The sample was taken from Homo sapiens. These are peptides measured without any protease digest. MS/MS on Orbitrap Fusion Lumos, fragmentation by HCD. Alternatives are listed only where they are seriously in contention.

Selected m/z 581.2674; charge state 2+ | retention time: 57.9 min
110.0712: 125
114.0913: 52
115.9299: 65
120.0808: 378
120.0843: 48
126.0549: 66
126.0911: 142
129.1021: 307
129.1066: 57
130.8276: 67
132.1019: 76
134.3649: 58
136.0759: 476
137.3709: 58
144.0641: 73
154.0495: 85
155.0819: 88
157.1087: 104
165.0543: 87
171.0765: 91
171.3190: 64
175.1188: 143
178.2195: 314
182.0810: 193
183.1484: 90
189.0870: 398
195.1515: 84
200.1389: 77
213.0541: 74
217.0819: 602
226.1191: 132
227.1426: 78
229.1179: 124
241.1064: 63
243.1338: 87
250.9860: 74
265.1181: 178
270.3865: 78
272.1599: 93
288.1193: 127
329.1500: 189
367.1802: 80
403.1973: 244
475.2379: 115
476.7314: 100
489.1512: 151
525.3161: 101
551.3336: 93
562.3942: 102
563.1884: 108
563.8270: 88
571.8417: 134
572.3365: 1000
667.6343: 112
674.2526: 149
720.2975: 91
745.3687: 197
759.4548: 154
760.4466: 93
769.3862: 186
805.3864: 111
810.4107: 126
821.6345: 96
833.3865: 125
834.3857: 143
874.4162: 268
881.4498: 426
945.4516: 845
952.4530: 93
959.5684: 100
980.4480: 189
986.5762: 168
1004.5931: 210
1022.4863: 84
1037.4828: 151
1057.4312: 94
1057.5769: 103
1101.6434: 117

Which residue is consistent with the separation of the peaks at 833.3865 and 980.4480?
Here the gap is 147.0615, a match for phenylalanine (F) with its residue mass of 147.0684.

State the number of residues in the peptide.
Its length is 9 residues.

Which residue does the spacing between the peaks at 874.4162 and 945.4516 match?
The residue mass of alanine (A) is 71.0371, which matches the gap of 71.0354.

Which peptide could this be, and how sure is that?
SEAEM[Oxidation]RLFY
ID confidence: confident, 99%
Next best: none

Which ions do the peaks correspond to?
182.0810 (y1), 329.1500 (y2), 745.3687 (y5), 874.4162 (y6), 945.4516 (y7), 217.0819 (b2), 288.1193 (b3), 720.2975 (b6), 833.3865 (b7), 980.4480 (b8), 810.4107 (y6-CH4SO), 881.4498 (y7-CH4SO), 769.3862 (b7-CH4SO), 189.0870 (a2), 805.3864 (a7), 952.4530 (a8), 120.0808 (immonium F), 136.0759 (immonium Y)

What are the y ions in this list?
y1, y2, y5, y6 and y7.

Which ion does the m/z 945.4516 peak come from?
m/z 945.4516: y7, the last 7 residues (AEMRLFY), charge 1+.